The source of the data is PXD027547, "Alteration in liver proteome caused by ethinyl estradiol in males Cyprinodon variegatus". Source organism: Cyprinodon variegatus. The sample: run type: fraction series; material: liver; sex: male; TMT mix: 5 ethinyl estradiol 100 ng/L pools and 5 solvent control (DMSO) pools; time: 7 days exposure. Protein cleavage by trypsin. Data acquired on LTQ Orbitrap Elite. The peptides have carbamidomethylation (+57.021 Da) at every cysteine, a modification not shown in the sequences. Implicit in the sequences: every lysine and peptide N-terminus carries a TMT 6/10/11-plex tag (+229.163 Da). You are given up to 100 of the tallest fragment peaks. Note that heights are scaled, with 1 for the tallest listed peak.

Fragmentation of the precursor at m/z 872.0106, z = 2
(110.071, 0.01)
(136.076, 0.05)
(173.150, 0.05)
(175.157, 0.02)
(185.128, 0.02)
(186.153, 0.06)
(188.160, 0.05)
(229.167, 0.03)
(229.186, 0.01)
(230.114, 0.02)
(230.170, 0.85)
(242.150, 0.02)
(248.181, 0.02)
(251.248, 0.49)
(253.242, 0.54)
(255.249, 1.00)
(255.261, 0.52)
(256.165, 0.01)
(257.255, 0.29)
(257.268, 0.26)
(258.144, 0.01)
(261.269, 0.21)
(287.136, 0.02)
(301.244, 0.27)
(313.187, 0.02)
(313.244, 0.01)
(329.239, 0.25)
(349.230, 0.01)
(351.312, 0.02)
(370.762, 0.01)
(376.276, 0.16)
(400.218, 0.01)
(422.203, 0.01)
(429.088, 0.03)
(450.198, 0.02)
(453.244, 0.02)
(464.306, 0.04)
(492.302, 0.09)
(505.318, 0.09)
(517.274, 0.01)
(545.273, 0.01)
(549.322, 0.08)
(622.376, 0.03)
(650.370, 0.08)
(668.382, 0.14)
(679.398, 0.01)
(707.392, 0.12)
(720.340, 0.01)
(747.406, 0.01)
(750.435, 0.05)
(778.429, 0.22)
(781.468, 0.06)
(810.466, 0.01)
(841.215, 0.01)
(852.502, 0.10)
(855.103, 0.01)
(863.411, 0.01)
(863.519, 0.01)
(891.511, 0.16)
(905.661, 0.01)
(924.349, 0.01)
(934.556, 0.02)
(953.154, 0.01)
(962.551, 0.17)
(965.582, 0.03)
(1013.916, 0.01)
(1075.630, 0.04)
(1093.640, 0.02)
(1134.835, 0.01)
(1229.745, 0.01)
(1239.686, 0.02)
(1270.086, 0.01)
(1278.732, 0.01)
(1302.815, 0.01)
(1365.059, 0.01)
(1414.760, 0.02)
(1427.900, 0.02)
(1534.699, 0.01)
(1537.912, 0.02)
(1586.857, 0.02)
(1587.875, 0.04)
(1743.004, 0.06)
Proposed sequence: VYGTGALALYEK
Certainty: 0.99
PTMs: only the fixed ones; Chemical formula: C76[13C]8H133N15[15N]2O22; Theoretical neutral mass: 1742.0020 Da; Precursor mass error: +2.7 ppm; Share of listed intensity explained: 45%; Residues whose order the peaks leave open: none
Peak assignments: {"230.170": "whole tag", "301.244": "a1", "329.239": "b1", "778.429": "b6", "962.551": "b8", "891.511": "b7", "376.276": "y1", "668.382": "y3", "707.392": "b5", "852.502": "y5", "492.302": "b2", "505.318": "y2", "650.370": "b4", "549.322": "b3", "1743.004": "parent", "781.468": "y4", "750.435": "a6", "136.076": "imm Y", "464.306": "a2", "1075.630": "b9", "965.582": "y6", "622.376": "a4", "287.136": "internal GTGA", "1414.760": "y11", "1093.640": "y8", "313.187": "internal GALA", "242.150": "internal GAL", "934.556": "a8", "230.114": "internal TGA", "863.519": "a7", "256.165": "internal ALA", "679.398": "a5"}